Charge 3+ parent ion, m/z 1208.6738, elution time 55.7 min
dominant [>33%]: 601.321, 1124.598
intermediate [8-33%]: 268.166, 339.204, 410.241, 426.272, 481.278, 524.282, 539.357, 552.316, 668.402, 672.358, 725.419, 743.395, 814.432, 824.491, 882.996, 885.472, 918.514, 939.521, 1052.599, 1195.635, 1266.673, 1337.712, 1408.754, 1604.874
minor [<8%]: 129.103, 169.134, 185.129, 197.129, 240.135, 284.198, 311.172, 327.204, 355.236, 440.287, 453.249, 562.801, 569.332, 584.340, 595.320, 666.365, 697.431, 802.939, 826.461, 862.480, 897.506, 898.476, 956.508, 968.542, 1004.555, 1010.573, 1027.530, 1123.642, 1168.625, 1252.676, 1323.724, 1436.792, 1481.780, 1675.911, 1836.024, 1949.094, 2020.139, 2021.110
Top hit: ALVAALEGVDIAEAIEKAAIAPVAAAAPAAAAAAPVEEK [0.99]
Formula: C162H271N41O52
Theoretical neutral mass: 3622.9822 Da
Matched intensity: 87%
Cleavages seen: 29 of 38
Taxon: Methanococcus maripaludis
Precursor neutral mass: 3623.000 Da
Order not fixed by the main ion series: A1-L2, E16-A18, P22-V23, P28-A29, P35-K39
Fragment annotation: 1124.60 y12, 601.32 y5, 1195.64 y13, 1604.87 y18, 481.28 internal PVAAAA, 410.24 internal PVAAA, 1266.67 y14, 339.20 internal APVA, 426.27 b5, 268.17 internal APV, 672.36 y6, 1337.71 y15, 668.40 b7, 539.36 b6, 824.49 b9, 918.51 b19^2, 725.42 b8, 743.40 y7, 939.52 b10, 885.47 y9, 814.43 y8, 883.00 b18^2, 1052.60 b11, 1408.75 y16, 355.24 b4, 284.20 b3, 169.13 internal PV-28, 1949.09 b20, 2020.14 b21, 802.94 y18^2, 1675.91 y19, 956.51 y10, 1123.64 b12, 197.13 internal PV, 453.25 internal PAAAAA, 1323.72 b14, 129.10 y1-18, 327.20 internal AAIA, 562.80 y12^2, 1252.68 b13, 185.13 b2, 240.14 internal AAP, 311.17 internal AAAP, 697.43 a8, 1010.57 b21^2, 1436.79 b15, 1836.02 b19

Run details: Species listed for the study: Nitratidesulfovibrio vulgaris str. Hildenborough and Methanococcus maripaludis S2. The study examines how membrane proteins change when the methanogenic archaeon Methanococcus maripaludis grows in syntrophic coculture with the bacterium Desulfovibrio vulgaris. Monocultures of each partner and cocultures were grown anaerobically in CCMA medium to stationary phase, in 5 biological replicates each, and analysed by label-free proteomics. The sample: treatment: monoculture; material: whole cells; medium: CCMA medium, anaerobic, 37 °C; time: stationary phase. Proteolytic enzyme: trypsin. Recorded with HCD fragmentation (instrument: Orbitrap Exploris 480).